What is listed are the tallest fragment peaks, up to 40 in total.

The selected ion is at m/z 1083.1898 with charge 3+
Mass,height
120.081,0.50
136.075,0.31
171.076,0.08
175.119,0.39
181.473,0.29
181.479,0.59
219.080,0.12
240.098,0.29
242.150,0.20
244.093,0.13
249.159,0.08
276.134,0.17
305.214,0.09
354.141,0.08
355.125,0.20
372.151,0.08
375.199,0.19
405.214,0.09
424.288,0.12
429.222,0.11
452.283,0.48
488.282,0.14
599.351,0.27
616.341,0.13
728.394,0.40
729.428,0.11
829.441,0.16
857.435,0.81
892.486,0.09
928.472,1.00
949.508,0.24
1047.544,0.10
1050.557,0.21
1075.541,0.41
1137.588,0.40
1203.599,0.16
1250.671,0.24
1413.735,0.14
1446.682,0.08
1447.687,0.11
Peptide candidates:
  [+304.2071]-FFEEAFQQDMEQYLSTGYLQIAER, high, 99%
Elemental formula: C141[13C]7H216N32[15N]2O46S; Intensity explained: 81%; Neutral mass: 3246.548 Da; Order not shown by the fragments: Q8-D9, M10-Q12, A22-E23
Peak labels: 928.472 -> b5, 857.435 -> b4, 120.081 -> immonium F, 452.283 -> b1, 1075.541 -> b6, 728.394 -> b3, 1137.588 -> y10, 175.119 -> y1, 136.075 -> immonium Y, 599.351 -> b2, 1250.671 -> y11, 949.508 -> y8, 1050.557 -> y9, 242.150 -> LQ internal, 375.199 -> y3, 276.134 -> FQ internal, 829.441 -> a4, 1203.599 -> b7, 488.282 -> y4, 1413.735 -> y12, 244.093 -> QD internal, 616.341 -> y5, 424.288 -> a1, 1447.687 -> b9+i, 729.428 -> y6, 1047.544 -> a6, 892.486 -> y7, 305.214 -> whole tag, 405.214 -> QYL internal, 372.151 -> QQD internal, 1446.682 -> b9

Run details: The study covers Homo sapiens and Mus musculus. Conditions of this sample: run type: fraction series; material: hippocampus; tmt channels: wild type and Crbn knockout mice (4 each); fraction: 14. Proteins were proteolysed with trypsin. Acquired on Orbitrap Eclipse with HCD.